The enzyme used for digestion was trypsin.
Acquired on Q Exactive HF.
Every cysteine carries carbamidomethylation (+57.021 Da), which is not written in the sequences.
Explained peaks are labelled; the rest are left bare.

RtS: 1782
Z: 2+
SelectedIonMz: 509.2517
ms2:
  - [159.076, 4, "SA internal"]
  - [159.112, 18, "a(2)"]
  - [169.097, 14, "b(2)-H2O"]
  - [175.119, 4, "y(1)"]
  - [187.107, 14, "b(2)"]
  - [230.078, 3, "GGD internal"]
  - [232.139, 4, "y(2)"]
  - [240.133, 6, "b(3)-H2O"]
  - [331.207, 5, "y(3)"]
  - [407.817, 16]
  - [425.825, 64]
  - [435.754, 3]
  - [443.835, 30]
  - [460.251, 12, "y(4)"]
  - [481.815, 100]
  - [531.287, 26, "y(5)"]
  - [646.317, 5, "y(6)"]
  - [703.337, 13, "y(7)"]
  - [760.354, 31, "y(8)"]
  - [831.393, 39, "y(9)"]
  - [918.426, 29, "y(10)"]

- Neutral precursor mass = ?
  1016.489 Da; that is (m/z − 1.00728) times 2.

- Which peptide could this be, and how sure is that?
  1) VSAGGDAEVGR (confident, 99%)

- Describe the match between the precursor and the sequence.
  The m/z should be 509.2516 in theory, so the error is +0.2 ppm.

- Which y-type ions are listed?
  y1, y2, y3, y4, y5, y6, y7, y8, y9 and y10.

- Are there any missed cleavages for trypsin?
  The peptide contains none.

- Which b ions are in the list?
  b2.